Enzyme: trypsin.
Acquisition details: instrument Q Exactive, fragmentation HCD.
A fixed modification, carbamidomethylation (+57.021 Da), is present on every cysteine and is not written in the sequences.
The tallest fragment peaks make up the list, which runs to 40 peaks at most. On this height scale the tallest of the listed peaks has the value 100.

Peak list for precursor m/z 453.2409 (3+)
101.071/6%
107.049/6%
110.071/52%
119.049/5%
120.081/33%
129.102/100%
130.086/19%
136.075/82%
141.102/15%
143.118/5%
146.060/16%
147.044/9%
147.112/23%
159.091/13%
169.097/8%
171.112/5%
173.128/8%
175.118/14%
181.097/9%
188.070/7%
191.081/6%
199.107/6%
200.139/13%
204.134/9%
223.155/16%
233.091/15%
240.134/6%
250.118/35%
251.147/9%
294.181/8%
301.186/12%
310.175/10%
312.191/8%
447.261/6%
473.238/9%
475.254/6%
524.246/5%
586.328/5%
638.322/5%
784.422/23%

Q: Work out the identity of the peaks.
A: y1 +K 147.112; y2 +Y 310.175; y3 +Y 473.238; y6 +PTL 784.422; y1-H2O 129.102; y1-NH3 130.086; a2 250.118; internal-PTL-H2O 294.181; internal-PTL 312.191; internal-PTLY 475.254; imm Y 136.075

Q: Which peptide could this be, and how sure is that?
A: NYPAKPTLYYK
Match confidence: 0.99

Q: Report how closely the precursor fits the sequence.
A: The theoretical m/z is 453.2432, which gives an error of -5.1 ppm.

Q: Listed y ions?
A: y1, y2, y3 and y6.

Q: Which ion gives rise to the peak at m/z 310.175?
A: That peak, m/z 310.175, is y2: the last 2 residues (YK), charge 1+.

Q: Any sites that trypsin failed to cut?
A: No site was missed.